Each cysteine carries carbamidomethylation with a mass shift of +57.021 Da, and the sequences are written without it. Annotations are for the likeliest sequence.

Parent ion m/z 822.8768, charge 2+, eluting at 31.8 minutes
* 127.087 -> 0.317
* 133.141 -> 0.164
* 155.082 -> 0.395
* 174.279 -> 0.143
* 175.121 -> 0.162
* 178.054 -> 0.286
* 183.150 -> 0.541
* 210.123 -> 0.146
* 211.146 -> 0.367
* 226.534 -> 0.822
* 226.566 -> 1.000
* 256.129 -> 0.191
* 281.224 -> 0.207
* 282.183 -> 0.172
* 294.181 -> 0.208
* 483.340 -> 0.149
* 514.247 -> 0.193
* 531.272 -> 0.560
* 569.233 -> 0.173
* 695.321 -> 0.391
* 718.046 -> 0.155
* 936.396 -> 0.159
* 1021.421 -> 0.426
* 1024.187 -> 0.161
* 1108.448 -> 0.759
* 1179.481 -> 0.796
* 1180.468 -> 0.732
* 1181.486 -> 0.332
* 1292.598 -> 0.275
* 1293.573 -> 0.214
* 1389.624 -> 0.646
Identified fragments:
a2 127.087
b2 155.082
y1 175.121
int. PL-CO 183.150
int. PL 211.146
b3 256.129
int. PLA 282.183
y4-NH3 514.247
y4 531.272
y12++ 695.321
y8 1021.421
y9 1108.448
y10 1179.481
y11 1292.598
y12 1389.624
Assignment: GPTPLASSCNEPCVR
Match confidence: firm
Mods: only the fixed ones; Matched intensity: 55%; Peptide ends: one end was not made by the enzyme; Stretches of unproven order: G1-P2, S8-E11, P12-V14

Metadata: Experimental condition: material: tomb wall material. enzyme=trypsin. Instrument used: Orbitrap Exploris 480. Fragmentation used: HCD.